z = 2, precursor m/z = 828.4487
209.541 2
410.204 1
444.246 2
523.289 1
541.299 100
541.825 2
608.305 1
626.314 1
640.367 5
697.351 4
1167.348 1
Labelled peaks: {"y4": 444.25, "y5-H2O": 523.29, "y5": 541.30, "b5": 640.37}
Likeliest peptide: KNFHLNVYVPPSIE-[Amidated]
P(correct): 60%
Not ruled out: none
Precursor neutral mass: 1654.883 Da

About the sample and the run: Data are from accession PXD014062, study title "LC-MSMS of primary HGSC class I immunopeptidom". Derived from Homo sapiens. Tumor homogenized in CHAPS lysis buffer; MHC class I peptides immunoprecipitated with W6/32 antibody beads, dried; nano-LC C18 56-min gradient on Q Exactive HF, data-dependent top-20 MS/MS. The sample: material: ovarian tumor tissue; clinical group: high-grade serous ovarian carcinoma; extract: MHC class I immunoprecipitated peptides (W6/32). The spectra come from peptides that were not subjected to protease digestion. The instrument in this experiment was Q Exactive HF.